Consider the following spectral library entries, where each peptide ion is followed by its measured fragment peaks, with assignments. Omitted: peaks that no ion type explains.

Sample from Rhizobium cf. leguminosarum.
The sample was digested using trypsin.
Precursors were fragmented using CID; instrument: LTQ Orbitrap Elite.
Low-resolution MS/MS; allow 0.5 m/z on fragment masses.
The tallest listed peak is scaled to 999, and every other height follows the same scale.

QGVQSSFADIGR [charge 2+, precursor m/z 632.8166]
231.97, 65 <y2>
284.94, 70 <b3>
345.03, 118 <y3>
396.02, 68 <b4-NH3>
413.01, 46 <b4>
460.10, 95 <y4>
483.06, 53 <b5-NH3>
490.58, 24 <y9^2>
531.16, 90 <y5>
532.16, 24 <y5 iso1>
623.67, 999 <precursor-H2O^2>
678.20, 156 <y6>
679.21, 36 <y6 iso1>
765.20, 133 <y7>
766.14, 45 <y7 iso1>
788.12, 40 <b8-NH3>
852.29, 215 <y8>
853.23, 75 <y8 iso1>
903.25, 33 <b9-NH3>
920.29, 50 <b9>
980.29, 112 <y9>
981.23, 44 <y9 iso1>
Estimated confidence: confident, 99%

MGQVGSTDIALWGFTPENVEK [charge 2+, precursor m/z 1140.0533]
715.19, 554 <y6>
716.16, 199 <y6 iso1>
816.28, 300 <y7>
817.19, 176 <y7 iso1>
889.31, 151 <b9>
942.37, 98 <b10-H2O>
960.22, 148 <b10>
963.29, 134 <y8>
964.35, 91 <y8 iso1>
1020.35, 999 <y9>
1021.36, 505 <y9 iso1>
1055.40, 111 <b11-H2O>
1073.36, 238 <b11>
1074.35, 100 <b11 iso1>
1206.37, 852 <y10>
1207.40, 402 <y10 iso1>
1242.46, 174 <b12-NH3>
1259.54, 360 <b12>
1260.40, 213 <b12 iso1>
1319.52, 323 <y11>
1320.51, 302 <y11 iso1>
1390.47, 490 <y12>
1391.56, 359 <y12 iso1>
1446.46, 90 <b14-NH3>
1463.52, 132 <b14>
1464.52, 115 <b14 iso1>
1503.62, 131 <y13>
1504.57, 96 <y13 iso1>
1546.57, 92 <b15-H2O>
1547.60, 141 <b15-NH3>
1564.55, 205 <b15>
1863.88, 112 <y17>
1864.84, 135 <y17 iso1>
Estimated confidence: confident, 99%